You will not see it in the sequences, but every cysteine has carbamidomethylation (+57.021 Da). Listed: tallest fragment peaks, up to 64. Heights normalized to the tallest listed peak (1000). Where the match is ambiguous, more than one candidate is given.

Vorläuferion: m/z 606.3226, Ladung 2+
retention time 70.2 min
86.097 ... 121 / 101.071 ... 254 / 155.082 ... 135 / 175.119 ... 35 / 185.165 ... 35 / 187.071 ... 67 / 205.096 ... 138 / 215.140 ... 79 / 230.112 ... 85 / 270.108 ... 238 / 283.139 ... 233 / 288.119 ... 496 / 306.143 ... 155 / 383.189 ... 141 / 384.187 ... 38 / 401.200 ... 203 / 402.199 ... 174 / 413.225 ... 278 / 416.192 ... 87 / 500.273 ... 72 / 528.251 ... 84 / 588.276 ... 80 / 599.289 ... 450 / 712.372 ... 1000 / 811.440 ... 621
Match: ADTLVIADHTR
How sure: 99%
Formula: C51H86N16O18
Calculated monoisotopic mass: 1210.6306 Da
Precursor mass error: +0.0 ppm
Intensity explained: 73%
Bonds covered: 8 of 10
Protein's organism: Pseudomonas putida
Stretches of unproven order: A1-D2, H9-T10
What each peak is: 175.119 y1 | 413.225 y3 | 528.251 y4 | 599.289 y5 | 712.372 y6 | 811.440 y7 | 187.071 b2 | 288.119 b3 | 401.200 b4 | 500.273 b5 | 270.108 b3-18 | 383.189 b4-18 | 215.140 TL internal | 86.097 Imm-L/I

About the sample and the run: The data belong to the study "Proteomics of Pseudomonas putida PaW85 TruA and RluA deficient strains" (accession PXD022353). The sample analysed here came from Pseudomonas putida KT2440. The sample: strain: PaW85 (KT2440 isogenic); material: whole cells; genotype: wild type; medium: M9 glucose + casamino acids; time: mid-log phase. Digest: trypsin. These spectra were measured on LTQ Orbitrap XL.